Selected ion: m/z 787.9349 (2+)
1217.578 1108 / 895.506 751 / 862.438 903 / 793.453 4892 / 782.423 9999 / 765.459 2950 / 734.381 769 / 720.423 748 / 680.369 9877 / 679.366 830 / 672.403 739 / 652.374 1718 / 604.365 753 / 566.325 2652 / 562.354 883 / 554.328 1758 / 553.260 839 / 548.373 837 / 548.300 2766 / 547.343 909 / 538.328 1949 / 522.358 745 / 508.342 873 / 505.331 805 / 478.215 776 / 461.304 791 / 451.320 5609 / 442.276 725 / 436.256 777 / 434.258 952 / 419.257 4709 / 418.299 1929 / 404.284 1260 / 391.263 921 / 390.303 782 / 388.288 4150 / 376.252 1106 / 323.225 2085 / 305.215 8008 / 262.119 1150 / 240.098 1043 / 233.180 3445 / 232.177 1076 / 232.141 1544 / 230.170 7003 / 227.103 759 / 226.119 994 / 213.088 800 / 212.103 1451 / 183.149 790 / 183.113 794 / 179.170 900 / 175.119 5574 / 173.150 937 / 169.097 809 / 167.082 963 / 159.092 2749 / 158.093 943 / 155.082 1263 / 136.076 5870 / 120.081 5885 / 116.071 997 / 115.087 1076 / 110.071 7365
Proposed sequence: [TMTpro]-NFNLPMCK[TMTpro] [almost certain]
Mods: a TMTpro tag on the N-terminus and a TMTpro tag on K8
Molecular formula: C58[13C]14H117N13[15N]4O17S2
Intensity explained: 43%
Bond coverage: 6 of 7
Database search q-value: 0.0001
From protein: Succinyl-CoA:3-ketoacid coenzyme A transferase 1, mitochondrial (OXCT1, P55809)
Taxon: Homo sapiens
Fragment matches:
  451.320 y1
  554.328 y2
  782.423 y4
  895.506 y5
  419.257 b1
  566.325 b2
  680.369 b3
  793.453 b4
  391.263 a1
  538.328 a2
  652.374 a3
  765.459 a4
  120.081 imm. F
  305.215 cleaved tag

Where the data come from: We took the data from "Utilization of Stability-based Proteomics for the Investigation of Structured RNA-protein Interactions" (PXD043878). The sample under study is from Homo sapiens. Proteins were cut into peptides with trypsin. MS instrument: Orbitrap Exploris 480 | fragmentation: HCD.